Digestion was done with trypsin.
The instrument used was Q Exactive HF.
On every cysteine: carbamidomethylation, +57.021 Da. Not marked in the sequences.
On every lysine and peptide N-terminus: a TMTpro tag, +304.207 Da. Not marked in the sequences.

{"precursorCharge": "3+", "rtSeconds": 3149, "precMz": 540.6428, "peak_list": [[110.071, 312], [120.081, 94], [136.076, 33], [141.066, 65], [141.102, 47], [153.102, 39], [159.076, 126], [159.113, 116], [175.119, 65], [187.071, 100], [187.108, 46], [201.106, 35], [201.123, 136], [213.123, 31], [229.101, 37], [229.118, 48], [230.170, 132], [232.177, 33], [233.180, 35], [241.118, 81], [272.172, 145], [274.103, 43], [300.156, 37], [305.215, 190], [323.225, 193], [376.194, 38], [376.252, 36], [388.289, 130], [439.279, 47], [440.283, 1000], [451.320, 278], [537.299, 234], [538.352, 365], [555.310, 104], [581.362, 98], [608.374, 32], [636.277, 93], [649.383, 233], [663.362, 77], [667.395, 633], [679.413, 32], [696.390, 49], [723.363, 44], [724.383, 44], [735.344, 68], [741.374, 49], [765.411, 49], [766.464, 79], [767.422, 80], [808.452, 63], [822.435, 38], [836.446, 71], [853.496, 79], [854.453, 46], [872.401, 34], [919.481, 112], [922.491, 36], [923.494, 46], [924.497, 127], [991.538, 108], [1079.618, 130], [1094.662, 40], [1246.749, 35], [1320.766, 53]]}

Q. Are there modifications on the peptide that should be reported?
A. No, there is none to report.

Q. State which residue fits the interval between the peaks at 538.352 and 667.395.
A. Difference 129.043, in line with glutamate (E) (residue mass 129.043).

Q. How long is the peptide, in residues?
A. Its length is 9 residues.

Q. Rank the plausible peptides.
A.
#1 ADLYSVESK | 99%

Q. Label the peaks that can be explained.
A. imm(Y) = 136.076, tag ion = 305.215, b1 = 376.252, y1 = 451.320, y2 = 538.352, y3-H2O = 649.383, y3 = 667.395, y4 = 766.464, b4 = 767.422, b5-H2O = 836.446, y5 = 853.496, b5 = 854.453

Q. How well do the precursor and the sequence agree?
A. Calculated m/z 540.6427 implies an error of +0.1 ppm.

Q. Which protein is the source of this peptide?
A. Omega-amidase NIT2 (Nit2, Q497B0), residues 266 to 274.

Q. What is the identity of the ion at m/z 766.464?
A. m/z 766.464: y4, the last 4 residues (VESK), charge 1+.